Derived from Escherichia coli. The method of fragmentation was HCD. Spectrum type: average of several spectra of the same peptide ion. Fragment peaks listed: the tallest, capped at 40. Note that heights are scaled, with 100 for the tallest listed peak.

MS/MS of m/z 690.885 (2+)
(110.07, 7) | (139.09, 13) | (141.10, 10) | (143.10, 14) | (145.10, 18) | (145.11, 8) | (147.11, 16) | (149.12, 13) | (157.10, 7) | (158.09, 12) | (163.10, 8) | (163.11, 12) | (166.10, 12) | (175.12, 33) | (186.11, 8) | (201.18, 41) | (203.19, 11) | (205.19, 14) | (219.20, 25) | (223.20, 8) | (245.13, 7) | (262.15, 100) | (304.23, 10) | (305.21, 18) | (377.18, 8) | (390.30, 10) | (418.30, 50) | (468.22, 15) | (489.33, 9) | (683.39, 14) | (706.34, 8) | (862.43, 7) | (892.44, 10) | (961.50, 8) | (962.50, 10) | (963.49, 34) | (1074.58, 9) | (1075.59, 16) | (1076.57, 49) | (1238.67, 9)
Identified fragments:
158.09: y1-NH3
175.12: y1
245.13: y2-NH3
262.15: y2
305.21: tag ion
377.18: y3
390.30: a1
418.30: b1
489.33: b2
706.34: y6
892.44: y8
963.49: y9
Call: (itraq8)-LASVTVEDSR, near certain, 99%
Modifications: an iTRAQ 8-plex tag on the N-terminus | Theoretical neutral mass: 1379.7563 Da | Share of listed intensity explained: 43% | Bonds covered: 6 of 9 | Protein match: Ribosome-recycling factor (frr, P0A805) | Protein's organism: Escherichia coli | Stretches of unproven order: S3-V4, T5-E7